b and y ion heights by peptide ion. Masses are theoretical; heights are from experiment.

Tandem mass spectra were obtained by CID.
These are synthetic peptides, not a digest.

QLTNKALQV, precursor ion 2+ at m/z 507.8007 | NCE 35
242.1499 | 0.158 b2
246.1448 | 0.158 y2
343.1976 | 0.105 b3
385.2320 | 0.105 b7^2+
387.2294 | 0.053 y7^2+
430.2660 | 0.105 y4
449.2613 | 1.000 b8^2+
457.2405 | 0.421 b4
672.4039 | 0.053 y6
769.4567 | 0.211 b7
773.4516 | 0.211 y7

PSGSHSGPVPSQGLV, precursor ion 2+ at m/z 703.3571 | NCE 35
416.2504 | 0.050 y4
466.2045 | 0.070 b5
495.7356 | 0.010 b11^2+
503.2824 | 0.010 y5
539.2880 | 0.010 y11^2+
553.2365 | 0.050 b6
559.7649 | 0.080 b12^2+
582.8040 | 0.040 y12^2+
588.2756 | 0.210 b13^2+
600.3351 | 0.810 y6
610.2579 | 0.040 b7
611.3148 | 0.020 y13^2+
644.8177 | 0.500 b14^2+
654.8307 | 0.030 y14^2+
796.4564 | 0.030 y8
806.3792 | 1.000 b9
853.4778 | 0.050 y9
903.4319 | 0.030 b10
940.5098 | 0.040 y10
990.4639 | 0.040 b11
1118.5225 | 0.030 b12
1175.5439 | 0.010 b13

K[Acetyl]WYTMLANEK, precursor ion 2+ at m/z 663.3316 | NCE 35
276.1554 | 0.040 y2
357.1921 | 0.410 b2
376.6754 | 0.010 b5^2+
390.1983 | 0.140 y3
403.7075 | 0.010 y7^2+
433.2175 | 0.020 b6^2+
461.2354 | 0.210 y4
485.2391 | 0.050 y8^2+
520.2554 | 0.240 b3
525.7575 | 0.020 b8^2+
574.3195 | 0.210 y5
578.2788 | 0.020 y9^2+
590.2788 | 0.040 b9^2+
621.3031 | 0.070 b4
705.3600 | 0.160 y6
752.3436 | 0.080 b5
806.4077 | 0.460 y7
865.4277 | 0.120 b6
936.4648 | 0.110 b7
969.4710 | 1.000 y8
1050.5077 | 0.040 b8
1155.5503 | 0.080 y9
1179.5503 | 0.070 b9

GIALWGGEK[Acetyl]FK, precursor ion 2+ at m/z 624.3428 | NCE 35
242.1499 | 0.200 b3
294.1812 | 0.050 y2
355.2340 | 0.170 b4
447.2294 | 0.060 y7^2+
464.2867 | 0.080 y3
503.7715 | 0.160 y8^2+
539.2900 | 0.290 y9^2+
541.3133 | 0.450 b5
551.2900 | 0.010 b10^2+
593.3293 | 0.060 y4
595.8320 | 0.040 y10^2+
598.3348 | 0.130 b6
650.3508 | 0.200 y5
655.3562 | 0.030 b7
707.3723 | 1.000 y6
784.3988 | 0.040 b8
893.4516 | 0.900 y7
954.5043 | 0.090 b9
1006.5356 | 0.130 y8
1077.5728 | 0.100 y9
1101.5728 | 0.160 b10